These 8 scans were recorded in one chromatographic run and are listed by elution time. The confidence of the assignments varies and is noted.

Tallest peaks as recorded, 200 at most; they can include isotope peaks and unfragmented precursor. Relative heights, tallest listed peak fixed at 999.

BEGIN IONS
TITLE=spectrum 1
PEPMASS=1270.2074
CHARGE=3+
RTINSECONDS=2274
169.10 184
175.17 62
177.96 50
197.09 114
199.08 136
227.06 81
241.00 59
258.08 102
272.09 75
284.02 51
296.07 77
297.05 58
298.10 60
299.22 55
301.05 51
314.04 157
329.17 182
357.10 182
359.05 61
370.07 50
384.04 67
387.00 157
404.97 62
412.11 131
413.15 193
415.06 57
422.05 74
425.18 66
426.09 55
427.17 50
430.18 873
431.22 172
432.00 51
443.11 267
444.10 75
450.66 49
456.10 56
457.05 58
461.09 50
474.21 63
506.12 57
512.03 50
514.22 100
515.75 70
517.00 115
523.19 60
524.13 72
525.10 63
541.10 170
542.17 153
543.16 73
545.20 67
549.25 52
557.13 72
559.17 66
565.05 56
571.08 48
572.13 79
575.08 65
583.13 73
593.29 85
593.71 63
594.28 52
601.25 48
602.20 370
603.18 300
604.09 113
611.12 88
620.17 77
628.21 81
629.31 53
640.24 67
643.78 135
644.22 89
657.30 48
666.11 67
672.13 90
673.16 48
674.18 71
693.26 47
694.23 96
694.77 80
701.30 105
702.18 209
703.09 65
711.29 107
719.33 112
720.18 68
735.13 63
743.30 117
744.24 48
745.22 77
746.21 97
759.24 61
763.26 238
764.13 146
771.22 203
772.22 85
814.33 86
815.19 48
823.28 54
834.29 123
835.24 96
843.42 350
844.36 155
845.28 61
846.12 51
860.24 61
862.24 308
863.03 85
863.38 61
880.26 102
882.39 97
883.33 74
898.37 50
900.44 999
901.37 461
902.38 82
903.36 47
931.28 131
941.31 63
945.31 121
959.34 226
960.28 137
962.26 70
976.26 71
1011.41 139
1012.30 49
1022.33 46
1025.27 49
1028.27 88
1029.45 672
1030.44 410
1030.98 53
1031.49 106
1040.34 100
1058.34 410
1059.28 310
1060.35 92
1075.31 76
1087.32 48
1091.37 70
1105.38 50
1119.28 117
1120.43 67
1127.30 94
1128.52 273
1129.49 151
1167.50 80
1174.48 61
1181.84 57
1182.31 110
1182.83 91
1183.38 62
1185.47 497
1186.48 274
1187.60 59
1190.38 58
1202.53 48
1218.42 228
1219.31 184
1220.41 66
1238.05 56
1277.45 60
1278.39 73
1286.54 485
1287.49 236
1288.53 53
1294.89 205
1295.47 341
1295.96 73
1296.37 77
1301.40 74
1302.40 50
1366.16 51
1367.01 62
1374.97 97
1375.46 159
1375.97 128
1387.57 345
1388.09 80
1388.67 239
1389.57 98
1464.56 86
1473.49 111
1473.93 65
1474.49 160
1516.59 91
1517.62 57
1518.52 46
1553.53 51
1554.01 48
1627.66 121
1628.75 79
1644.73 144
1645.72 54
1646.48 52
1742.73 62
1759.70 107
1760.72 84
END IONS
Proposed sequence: VPTDEC[Carbamidomethyl]C[Carbamidomethyl]PVC[Carbamidomethyl]PEGQESPTDQETTGVEGPKGDTGPR with a sodium ion in place of a proton (+21.982 Da) (unlocalised) (0.40)
Annotation: {"169.10": "a2", "197.09": "b2", "272.09": "y2", "298.10": "b3", "329.17": "y3", "413.15": "b4", "430.18": "y4", "431.22": "y4 isotope", "514.22": "a5", "545.20": "y5", "602.20": "y6", "702.18": "b6", "703.09": "b6 isotope", "834.29": "a7", "862.24": "b7", "931.28": "a8", "941.31": "b8-H2O", "959.34": "b8", "960.28": "b8 isotope", "1022.33": "b18^2", "1040.34": "b9-H2O", "1058.34": "b9", "1059.28": "b9 isotope", "1182.83": "y23^2", "1218.42": "b10", "1219.31": "b10 isotope", "1375.97": "y26^2", "1473.49": "a13"}

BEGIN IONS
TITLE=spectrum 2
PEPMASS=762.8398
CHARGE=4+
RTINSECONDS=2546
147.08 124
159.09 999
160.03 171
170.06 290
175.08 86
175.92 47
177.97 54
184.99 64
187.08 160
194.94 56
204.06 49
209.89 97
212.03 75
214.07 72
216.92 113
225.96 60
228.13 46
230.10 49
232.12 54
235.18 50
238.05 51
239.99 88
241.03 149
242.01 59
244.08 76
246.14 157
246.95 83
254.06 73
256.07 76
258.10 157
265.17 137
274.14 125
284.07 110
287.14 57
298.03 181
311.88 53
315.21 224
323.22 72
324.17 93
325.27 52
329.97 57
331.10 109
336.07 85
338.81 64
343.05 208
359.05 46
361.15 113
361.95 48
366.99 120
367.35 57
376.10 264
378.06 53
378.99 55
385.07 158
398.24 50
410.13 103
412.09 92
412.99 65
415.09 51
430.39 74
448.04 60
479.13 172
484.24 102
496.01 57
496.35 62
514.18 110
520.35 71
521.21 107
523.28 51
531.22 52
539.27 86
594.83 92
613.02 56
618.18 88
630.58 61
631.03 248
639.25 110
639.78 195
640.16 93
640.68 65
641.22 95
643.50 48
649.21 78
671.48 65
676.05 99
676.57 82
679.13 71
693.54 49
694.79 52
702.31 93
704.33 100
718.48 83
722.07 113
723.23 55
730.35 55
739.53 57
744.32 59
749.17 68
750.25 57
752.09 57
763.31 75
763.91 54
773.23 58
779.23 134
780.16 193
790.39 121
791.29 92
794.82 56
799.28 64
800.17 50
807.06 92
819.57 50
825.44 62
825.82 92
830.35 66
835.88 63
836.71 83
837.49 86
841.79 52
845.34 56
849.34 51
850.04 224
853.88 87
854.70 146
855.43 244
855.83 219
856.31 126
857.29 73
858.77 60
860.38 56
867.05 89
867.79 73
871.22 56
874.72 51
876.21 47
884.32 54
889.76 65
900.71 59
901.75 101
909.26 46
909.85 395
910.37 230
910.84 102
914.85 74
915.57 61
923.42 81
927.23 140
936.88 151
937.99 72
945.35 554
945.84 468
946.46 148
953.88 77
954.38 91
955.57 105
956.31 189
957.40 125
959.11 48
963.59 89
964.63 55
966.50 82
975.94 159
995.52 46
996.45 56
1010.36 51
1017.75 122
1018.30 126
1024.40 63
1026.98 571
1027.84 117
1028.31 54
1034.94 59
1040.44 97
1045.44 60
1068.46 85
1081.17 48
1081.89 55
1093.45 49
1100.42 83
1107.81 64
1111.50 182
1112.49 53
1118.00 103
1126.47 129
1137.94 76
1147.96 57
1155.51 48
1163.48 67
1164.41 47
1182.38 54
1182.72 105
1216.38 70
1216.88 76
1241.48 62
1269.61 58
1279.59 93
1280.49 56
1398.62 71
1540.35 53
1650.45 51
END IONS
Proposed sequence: SSWQEGDTYAC[Carbamidomethyl]VVMHE[Carbamidomethyl]ALHNHYTQK (0.35) / SSWQEGDTYAC[Carbamidomethyl]VVM[Carbamidomethyl]HEALHNHYTQK (0.15) / SSWQEGDTYAC[Carbamidomethyl]VVMH[Carbamidomethyl]EALHNHYTQK (0.10) / SSWQE[Carbamidomethyl]GDTYAC[Carbamidomethyl]VVMHEALHNHYTQK (0.10)
Annotation (first sequence): {"147.08": "y1", "159.09": "imm. W", "175.08": "b2", "258.10": "y2-NH3", "343.05": "b3-H2O", "361.15": "b3", "376.10": "y3", "521.21": "y4-H2O or y8^2", "539.27": "y4", "618.18": "b5", "790.39": "y6 or b7", "910.37": "y7-NH3", "1040.44": "y8", "1111.50": "y9", "1112.49": "y9 isotope", "1279.59": "y10-H2O", "1280.49": "y10-H2O isotope"}

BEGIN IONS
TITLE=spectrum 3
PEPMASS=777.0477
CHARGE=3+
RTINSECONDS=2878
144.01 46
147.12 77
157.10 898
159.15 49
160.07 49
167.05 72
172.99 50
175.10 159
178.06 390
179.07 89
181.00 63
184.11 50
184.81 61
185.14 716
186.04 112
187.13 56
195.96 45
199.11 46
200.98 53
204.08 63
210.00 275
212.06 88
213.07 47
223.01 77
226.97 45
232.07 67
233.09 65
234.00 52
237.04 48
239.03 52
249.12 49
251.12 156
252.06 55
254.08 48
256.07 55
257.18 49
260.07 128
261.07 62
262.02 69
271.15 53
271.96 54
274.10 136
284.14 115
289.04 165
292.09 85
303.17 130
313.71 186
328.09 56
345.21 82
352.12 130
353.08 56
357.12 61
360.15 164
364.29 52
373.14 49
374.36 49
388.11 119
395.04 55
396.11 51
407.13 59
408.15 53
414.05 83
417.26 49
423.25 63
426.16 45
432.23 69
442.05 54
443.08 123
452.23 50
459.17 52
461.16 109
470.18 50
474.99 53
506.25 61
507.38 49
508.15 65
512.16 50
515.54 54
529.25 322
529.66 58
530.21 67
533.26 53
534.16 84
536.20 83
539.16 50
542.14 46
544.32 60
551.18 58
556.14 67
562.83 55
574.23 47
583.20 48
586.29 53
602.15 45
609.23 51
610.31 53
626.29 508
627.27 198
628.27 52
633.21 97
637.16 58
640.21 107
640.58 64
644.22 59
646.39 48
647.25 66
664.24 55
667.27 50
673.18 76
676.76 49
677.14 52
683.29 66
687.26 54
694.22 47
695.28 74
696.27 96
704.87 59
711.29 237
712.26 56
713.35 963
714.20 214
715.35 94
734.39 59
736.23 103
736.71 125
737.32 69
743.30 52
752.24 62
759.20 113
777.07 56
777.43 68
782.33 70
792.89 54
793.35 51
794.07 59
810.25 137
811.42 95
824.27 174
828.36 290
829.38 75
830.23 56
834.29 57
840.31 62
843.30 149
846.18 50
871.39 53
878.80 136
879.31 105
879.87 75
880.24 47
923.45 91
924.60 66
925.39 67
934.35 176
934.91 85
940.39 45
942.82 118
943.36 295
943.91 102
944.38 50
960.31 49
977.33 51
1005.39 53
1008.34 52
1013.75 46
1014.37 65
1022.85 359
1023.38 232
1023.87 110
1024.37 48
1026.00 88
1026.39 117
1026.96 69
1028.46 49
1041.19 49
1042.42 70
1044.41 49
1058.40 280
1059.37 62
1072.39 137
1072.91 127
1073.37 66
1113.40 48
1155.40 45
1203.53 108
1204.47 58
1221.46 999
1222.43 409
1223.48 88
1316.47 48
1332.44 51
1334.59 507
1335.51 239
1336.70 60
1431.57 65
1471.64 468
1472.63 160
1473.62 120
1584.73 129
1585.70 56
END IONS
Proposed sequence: ALVC[Carbamidomethyl]QATLHIYDDDSPPKER isolated at M+1 (0.98)
PTMs: carbamidomethylation on C4
Formula: C100H158N28O34S
Theoretical neutral mass: 2327.1216 Da
Backbone bonds with an ion: 16 of 19
Annotation: {"157.10": "a2 or y1-H2O", "167.05": "b2-H2O", "175.10": "y1", "185.14": "b2", "284.14": "b3", "313.71": "y5^2", "426.16": "b4-H2O", "432.23": "y3", "529.25": "y4", "626.29": "y5", "627.27": "y5 isotope", "695.28": "y6-H2O", "696.27": "y6-NH3", "713.35": "y6", "714.20": "y6 isotope", "736.71": "y12^2", "828.36": "y7", "878.80": "y15^2", "925.39": "y8-H2O", "942.82": "y16^2", "943.36": "y8", "1022.85": "y17^2", "1058.40": "y9", "1059.37": "y9 isotope", "1072.39": "y18^2", "1221.46": "y10", "1222.43": "y10 isotope", "1334.59": "y11", "1335.51": "y11 isotope", "1471.64": "y12", "1472.63": "y12 isotope", "1584.73": "y13", "1585.70": "y13 isotope"}

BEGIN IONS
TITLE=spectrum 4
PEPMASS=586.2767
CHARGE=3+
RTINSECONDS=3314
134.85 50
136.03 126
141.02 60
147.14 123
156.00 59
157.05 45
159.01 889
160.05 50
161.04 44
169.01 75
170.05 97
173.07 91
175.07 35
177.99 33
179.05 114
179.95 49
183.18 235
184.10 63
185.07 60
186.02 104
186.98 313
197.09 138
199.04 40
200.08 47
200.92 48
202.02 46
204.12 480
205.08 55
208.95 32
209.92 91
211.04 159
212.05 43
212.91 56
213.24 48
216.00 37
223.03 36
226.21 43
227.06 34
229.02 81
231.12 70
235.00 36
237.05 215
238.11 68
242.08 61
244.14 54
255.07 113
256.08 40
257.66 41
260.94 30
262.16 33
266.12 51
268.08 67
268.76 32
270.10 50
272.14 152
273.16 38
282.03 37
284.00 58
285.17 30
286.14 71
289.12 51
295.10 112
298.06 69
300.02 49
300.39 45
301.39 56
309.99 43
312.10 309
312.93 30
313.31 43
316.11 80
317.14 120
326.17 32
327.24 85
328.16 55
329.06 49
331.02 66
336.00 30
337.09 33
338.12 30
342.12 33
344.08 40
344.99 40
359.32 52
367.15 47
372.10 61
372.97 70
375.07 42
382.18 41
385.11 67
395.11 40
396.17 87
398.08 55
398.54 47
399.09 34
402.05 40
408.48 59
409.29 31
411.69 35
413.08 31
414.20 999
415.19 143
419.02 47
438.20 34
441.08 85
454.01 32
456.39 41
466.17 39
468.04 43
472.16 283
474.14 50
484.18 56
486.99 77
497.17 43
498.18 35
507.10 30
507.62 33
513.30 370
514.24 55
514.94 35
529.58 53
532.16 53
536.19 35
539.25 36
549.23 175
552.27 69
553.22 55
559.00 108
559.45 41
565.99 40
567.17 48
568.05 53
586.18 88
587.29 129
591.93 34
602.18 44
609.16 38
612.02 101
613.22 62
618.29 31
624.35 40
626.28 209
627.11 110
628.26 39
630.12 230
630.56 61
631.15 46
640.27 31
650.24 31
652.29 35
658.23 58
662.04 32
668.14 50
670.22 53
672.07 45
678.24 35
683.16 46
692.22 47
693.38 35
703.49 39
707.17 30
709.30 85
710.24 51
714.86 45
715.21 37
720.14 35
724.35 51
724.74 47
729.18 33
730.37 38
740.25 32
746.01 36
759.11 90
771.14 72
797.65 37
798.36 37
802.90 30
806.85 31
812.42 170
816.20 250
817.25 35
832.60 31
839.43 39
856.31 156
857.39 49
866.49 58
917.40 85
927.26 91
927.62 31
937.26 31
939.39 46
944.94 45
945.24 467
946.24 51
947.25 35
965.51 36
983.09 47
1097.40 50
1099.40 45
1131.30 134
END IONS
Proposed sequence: [Carbamyl]-MHC[Carbamidomethyl]SAEGEWLVPIGK (0.85)
PTMs: carbamylation on the N-terminus and carbamidomethylation on C3
Formula: C76H117N21O23S2
Theoretical neutral mass: 1755.8073 Da
Backbone bonds with an ion: 14 of 14
Annotation: {"147.14": "y1", "159.01": "imm. W", "175.07": "b1", "186.02": "y2-H2O", "204.12": "y2", "237.05": "b3^2", "312.10": "b2", "317.14": "y3", "396.17": "y4-H2O", "414.20": "y4", "415.19": "y4 isotope", "472.16": "b3", "513.30": "y5", "514.24": "y5 isotope", "559.00": "b4", "626.28": "y6", "627.11": "y6 isotope", "630.12": "b5", "759.11": "b6", "812.42": "y7", "816.20": "b7", "817.25": "b7 isotope", "927.26": "b8-H2O", "945.24": "b8", "946.24": "b8 isotope", "1131.30": "b9"}

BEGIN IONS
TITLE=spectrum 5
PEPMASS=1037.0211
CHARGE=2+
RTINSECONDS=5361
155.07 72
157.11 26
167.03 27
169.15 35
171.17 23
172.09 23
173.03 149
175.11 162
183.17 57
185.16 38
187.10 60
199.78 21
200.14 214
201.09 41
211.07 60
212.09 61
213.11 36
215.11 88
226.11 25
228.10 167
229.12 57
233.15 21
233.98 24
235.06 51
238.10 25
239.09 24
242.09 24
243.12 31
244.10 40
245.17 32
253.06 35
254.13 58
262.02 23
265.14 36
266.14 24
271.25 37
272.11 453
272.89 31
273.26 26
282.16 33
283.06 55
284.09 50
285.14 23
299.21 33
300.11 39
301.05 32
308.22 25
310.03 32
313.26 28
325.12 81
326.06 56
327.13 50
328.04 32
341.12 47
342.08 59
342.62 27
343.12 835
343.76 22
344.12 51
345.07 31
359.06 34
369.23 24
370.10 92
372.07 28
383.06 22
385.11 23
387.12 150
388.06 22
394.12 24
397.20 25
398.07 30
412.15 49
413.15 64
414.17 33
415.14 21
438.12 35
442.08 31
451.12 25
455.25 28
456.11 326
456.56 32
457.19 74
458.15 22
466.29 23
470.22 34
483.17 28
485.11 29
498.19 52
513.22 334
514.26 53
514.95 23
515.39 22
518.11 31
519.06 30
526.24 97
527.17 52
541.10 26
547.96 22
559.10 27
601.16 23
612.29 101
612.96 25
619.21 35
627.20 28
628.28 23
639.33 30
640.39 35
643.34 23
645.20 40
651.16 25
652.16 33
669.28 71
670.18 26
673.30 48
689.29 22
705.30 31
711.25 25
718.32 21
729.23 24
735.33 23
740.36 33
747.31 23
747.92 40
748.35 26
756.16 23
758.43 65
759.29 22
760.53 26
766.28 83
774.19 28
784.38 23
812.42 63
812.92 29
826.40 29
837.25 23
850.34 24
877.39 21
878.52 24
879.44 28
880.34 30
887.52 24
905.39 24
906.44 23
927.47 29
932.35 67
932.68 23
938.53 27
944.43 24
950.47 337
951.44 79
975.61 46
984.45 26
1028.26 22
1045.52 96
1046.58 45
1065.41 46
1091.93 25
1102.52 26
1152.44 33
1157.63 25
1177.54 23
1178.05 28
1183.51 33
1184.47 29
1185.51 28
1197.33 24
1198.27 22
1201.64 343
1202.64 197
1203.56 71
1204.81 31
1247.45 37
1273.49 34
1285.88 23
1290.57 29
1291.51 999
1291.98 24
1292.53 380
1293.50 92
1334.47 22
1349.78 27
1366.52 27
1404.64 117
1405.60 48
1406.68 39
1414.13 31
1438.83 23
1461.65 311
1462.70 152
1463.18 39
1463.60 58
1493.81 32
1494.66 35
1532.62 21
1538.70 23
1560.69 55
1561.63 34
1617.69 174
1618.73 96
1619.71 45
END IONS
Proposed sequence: [Carbamyl]-EVALGVGIPEDAIFTMPDR (0.90)
PTMs: carbamylation on the N-terminus
Formula: C91H145N23O30S
Theoretical neutral mass: 2072.0248 Da
Backbone bonds with an ion: 14 of 18
Annotation: {"157.11": "y1-H2O", "173.03": "b1", "175.11": "y1", "244.10": "a2", "254.13": "b2-H2O", "272.11": "b2", "325.12": "b3-H2O", "343.12": "b3", "370.10": "y3-NH3", "387.12": "y3", "388.06": "y3 isotope", "456.11": "b4", "513.22": "b5", "514.26": "b5 isotope", "518.11": "y4", "612.29": "b6", "619.21": "y5", "669.28": "b7", "670.18": "b7 isotope", "748.35": "y6-H2O", "766.28": "y6", "950.47": "y8", "951.44": "y8 isotope", "1291.51": "y11", "1404.64": "y12", "1405.60": "y12 isotope", "1461.65": "y13", "1462.70": "y13 isotope", "1560.69": "y14", "1561.63": "y14 isotope", "1617.69": "y15", "1618.73": "y15 isotope"}

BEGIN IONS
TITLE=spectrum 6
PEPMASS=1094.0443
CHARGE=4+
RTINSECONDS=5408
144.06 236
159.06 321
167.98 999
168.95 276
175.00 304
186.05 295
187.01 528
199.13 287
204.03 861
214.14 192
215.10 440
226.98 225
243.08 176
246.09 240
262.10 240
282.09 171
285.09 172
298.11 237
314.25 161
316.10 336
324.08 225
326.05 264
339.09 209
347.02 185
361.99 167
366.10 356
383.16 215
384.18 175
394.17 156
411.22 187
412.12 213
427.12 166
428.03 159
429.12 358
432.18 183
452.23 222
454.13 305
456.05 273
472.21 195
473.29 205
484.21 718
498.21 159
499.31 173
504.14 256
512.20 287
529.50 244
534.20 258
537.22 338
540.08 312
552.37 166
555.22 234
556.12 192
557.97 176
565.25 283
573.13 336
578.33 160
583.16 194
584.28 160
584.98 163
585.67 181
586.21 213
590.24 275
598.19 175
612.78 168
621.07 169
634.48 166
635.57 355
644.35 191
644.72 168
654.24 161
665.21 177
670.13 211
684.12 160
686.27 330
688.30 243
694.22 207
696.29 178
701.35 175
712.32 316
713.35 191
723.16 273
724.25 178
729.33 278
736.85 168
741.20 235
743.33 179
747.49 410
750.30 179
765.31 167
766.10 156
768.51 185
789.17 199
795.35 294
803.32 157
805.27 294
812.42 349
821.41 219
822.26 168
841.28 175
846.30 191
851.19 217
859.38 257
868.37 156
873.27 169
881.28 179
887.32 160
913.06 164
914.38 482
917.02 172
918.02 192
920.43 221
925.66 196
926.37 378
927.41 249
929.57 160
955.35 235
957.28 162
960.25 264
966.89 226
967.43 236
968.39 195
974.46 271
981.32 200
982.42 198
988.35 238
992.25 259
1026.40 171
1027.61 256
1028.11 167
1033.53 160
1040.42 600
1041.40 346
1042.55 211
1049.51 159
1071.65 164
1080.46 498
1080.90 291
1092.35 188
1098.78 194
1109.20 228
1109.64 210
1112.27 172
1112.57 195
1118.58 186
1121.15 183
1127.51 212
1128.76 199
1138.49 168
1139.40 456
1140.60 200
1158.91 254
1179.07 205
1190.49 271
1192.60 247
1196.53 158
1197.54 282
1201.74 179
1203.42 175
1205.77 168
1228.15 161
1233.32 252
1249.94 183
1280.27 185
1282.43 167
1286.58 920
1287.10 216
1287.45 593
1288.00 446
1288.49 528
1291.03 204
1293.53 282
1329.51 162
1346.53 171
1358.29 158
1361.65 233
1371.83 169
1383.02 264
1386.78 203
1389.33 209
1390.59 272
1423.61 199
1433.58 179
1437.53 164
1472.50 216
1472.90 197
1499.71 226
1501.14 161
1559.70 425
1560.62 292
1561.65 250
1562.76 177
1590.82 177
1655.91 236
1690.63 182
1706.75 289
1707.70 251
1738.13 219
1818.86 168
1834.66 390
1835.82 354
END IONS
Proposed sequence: TLTISGKPEVTC[Carbamidomethyl]VVVDVGQDDPEVQFSWFVDNVEVHTAR (0.99)
PTMs: carbamidomethylation on C12
Formula: C193H298N50O64S
Theoretical neutral mass: 4372.1322 Da
Backbone bonds with an ion: 20 of 38
Termini: one end was not made by the enzyme
Annotation: {"159.06": "imm. W", "175.00": "y1", "187.01": "a2", "215.10": "b2", "246.09": "y2", "298.11": "b3-H2O", "316.10": "b3", "411.22": "b4-H2O", "429.12": "b4", "484.21": "y4", "498.21": "b5-H2O", "565.25": "y5-H2O", "573.13": "b6", "583.16": "y5", "701.35": "b7", "712.32": "y6", "713.35": "y6 isotope", "743.33": "b14^2", "1040.42": "y9", "1041.40": "y9 isotope", "1080.46": "y18^2", "1127.51": "b11", "1139.40": "y10", "1286.58": "y11", "1288.00": "y22^2", "1559.70": "y13", "1560.62": "y13 isotope", "1706.75": "y14", "1707.70": "y14 isotope", "1834.66": "y15", "1835.82": "y15 isotope"}

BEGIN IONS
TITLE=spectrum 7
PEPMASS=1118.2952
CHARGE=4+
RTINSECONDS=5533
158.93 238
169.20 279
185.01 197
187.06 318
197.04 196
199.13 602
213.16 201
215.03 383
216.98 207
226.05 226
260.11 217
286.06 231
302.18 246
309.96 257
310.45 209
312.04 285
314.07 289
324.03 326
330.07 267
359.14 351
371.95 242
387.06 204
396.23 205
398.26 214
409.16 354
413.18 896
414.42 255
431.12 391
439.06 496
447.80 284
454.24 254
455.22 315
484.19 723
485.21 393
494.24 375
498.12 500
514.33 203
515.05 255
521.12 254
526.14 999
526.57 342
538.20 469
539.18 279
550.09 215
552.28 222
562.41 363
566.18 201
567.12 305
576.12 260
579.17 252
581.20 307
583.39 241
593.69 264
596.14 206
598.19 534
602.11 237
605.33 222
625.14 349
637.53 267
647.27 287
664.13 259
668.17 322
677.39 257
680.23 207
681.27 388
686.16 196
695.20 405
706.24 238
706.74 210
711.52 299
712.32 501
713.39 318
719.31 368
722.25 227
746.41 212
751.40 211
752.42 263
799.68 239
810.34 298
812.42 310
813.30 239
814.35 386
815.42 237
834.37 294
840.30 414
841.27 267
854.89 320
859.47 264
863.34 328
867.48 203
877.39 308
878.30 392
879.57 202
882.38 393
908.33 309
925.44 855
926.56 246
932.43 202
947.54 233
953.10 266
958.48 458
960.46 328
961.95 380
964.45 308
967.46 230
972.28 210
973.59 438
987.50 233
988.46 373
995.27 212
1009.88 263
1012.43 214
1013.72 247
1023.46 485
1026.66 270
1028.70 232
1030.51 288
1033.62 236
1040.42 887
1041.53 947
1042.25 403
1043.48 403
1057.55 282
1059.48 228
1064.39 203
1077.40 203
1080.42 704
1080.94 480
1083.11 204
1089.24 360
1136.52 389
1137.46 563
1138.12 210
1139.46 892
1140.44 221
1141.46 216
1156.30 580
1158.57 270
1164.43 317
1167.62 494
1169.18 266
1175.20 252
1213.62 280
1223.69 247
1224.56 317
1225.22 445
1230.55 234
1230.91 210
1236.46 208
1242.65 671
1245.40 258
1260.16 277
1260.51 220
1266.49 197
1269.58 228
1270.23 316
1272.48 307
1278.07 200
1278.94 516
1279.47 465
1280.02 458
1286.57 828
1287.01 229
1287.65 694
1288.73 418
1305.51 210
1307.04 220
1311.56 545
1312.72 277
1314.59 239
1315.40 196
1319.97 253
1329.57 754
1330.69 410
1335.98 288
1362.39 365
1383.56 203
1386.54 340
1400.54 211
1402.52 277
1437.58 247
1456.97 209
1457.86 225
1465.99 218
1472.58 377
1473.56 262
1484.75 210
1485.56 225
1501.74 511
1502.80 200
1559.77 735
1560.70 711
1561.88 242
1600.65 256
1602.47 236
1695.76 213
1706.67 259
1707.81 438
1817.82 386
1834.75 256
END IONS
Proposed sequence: DTLTISGKPEVTC[Carbamidomethyl]VVVDVGQD[Dehydrated]DPEVQFSWFVDNVEVHTAR (0.30) / DTLTISGKPEVTC[Carbamidomethyl]VVVDVGQDD[Dehydrated]PEVQFSWFVDNVEVHTAR (0.25) / DTLTISGKPEVTC[Carbamidomethyl]VVVD[Dehydrated]VGQDDPEVQFSWFVDNVEVHTAR (0.20)
Annotation (first sequence): {"158.93": "imm. W", "216.98": "b2", "330.07": "b3", "413.18": "b4-H2O", "431.12": "b4", "484.19": "y4", "583.39": "y5", "712.32": "y6", "751.40": "b14^2", "925.44": "y8", "926.56": "y8 isotope", "967.46": "y16^2", "1023.46": "y27^3 or y9-NH3", "1040.42": "y9", "1139.46": "y10", "1140.44": "y10 isotope", "1156.30": "b22^2", "1224.56": "b12-H2O", "1242.65": "b12", "1260.16": "b24-H2O^2", "1269.58": "y11-NH3 or b24^2", "1278.94": "y22^2", "1286.57": "y11", "1386.54": "y24^2", "1472.58": "y12", "1473.56": "y12 isotope", "1501.74": "b14", "1502.80": "b14 isotope", "1559.77": "y13", "1560.70": "y13 isotope", "1834.75": "y15"}

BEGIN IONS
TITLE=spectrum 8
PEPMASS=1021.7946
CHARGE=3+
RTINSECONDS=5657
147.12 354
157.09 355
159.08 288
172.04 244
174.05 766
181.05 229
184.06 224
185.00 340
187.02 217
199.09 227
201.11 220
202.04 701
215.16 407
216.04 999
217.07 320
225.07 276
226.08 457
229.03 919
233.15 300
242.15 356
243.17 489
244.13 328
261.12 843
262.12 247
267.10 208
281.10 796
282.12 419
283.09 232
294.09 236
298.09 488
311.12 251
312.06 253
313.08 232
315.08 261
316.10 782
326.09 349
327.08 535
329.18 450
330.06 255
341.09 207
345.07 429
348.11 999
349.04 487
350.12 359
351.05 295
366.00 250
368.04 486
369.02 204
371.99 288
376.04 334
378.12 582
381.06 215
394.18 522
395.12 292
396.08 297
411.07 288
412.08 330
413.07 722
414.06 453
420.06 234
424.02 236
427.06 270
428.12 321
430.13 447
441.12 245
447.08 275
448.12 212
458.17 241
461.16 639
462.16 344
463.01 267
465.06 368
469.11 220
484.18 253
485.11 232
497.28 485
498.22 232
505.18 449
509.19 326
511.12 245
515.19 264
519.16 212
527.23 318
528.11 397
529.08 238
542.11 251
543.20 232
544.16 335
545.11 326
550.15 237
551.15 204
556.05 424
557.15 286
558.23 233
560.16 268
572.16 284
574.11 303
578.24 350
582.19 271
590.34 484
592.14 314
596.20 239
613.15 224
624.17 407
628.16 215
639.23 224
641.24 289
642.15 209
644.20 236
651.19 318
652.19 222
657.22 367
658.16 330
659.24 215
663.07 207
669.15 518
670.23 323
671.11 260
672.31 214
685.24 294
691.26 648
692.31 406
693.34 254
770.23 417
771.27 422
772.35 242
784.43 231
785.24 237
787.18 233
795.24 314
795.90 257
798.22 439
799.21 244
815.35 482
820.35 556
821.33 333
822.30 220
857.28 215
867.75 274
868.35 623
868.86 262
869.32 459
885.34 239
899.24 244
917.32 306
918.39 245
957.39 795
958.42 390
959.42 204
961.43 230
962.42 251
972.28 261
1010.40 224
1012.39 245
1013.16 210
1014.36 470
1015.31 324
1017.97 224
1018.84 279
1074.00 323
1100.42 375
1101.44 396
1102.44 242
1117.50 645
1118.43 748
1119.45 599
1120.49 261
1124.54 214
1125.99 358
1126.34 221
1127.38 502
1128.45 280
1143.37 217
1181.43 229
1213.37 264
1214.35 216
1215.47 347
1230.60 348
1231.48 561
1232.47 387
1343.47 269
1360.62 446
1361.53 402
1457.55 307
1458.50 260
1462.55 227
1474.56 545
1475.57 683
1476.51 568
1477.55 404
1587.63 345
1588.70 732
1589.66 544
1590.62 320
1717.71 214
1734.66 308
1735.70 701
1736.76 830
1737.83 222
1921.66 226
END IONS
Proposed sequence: NSGD[Dehydrated]GC[Carbamidomethyl]LESQLSVFLDEIC[Carbamidomethyl]HETELSNK (0.70) / NSGDGC[Carbamidomethyl]LE[Dehydrated]SQLSVFLDEIC[Carbamidomethyl]HETELSNK (0.10) / NSGDGC[Carbamidomethyl]LES[Dehydrated]QLSVFLDEIC[Carbamidomethyl]HETELSNK (0.05) / NSGDGC[Carbamidomethyl]LESQLS[Dehydrated]VFLDEIC[Carbamidomethyl]HETELSNK (0.05)
Annotation (first sequence): {"147.12": "y1", "174.05": "a2", "202.04": "b2", "261.12": "y2", "348.11": "y3", "396.08": "b5-NH3", "413.07": "b5", "461.16": "y4", "590.34": "y5", "641.24": "y16^3", "691.26": "y6", "795.24": "b15^2", "820.35": "y7", "821.33": "y7 isotope", "868.35": "y14^2", "917.32": "b17^2 or y15^2", "957.39": "y8", "958.42": "y8 isotope", "961.43": "y16^2", "1017.97": "y17^2", "1117.50": "y9", "1126.34": "b11-NH3", "1143.37": "b11", "1213.37": "b12-NH3", "1214.35": "b12-NH3 isotope", "1230.60": "y10", "1474.56": "y12", "1475.57": "y26^2", "1587.63": "y13", "1717.71": "y14-NH3", "1734.66": "y14"}

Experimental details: Proteolytic enzyme: trypsin. Ions fragmented via HCD. Fragment masses are of low resolution, good to about 0.5 m/z.